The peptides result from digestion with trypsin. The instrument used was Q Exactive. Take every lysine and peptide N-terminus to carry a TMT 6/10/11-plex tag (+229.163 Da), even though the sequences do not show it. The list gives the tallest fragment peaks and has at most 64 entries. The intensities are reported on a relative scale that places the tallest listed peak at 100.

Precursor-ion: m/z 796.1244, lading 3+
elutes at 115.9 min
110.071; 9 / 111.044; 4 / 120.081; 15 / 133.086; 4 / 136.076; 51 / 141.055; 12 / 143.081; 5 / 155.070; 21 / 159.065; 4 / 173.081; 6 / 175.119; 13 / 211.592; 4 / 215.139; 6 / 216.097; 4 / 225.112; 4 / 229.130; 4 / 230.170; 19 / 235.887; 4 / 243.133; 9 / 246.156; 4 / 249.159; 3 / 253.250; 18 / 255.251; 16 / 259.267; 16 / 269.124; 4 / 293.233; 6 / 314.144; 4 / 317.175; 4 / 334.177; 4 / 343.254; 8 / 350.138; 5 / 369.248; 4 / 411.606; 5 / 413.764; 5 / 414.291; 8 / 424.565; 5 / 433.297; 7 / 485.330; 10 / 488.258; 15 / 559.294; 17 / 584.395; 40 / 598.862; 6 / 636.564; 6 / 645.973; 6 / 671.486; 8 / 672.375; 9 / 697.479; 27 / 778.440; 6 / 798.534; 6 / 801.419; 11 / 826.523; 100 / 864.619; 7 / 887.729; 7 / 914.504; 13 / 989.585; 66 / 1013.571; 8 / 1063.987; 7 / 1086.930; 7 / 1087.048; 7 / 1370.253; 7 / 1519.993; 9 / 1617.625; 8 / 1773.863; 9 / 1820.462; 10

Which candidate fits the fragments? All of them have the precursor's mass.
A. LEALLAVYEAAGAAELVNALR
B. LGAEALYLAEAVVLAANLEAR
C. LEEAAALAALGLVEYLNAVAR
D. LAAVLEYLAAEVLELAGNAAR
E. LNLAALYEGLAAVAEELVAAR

Which one? D, LAAVLEYLAAEVLELAGNAAR.

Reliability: secure
Fragment ions: 175.119 = y1+, 246.156 = y2+, 488.258 = y5+, 559.294 = y6+, 672.375 = y7+, 801.419 = y8+, 914.504 = y9+, 1013.571 = y10+, 343.254 = b1+, 414.291 = b2+, 485.330 = b3+, 584.395 = b4+, 697.479 = b5+, 826.523 = b6+, 989.585 = b7+, 229.130 = y2-NH3+, 143.081 = internal AA, 215.139 = internal LE-CO, 243.133 = internal LE, 314.144 = internal AGNA, 136.076 = imm. Y, 230.170 = intact tag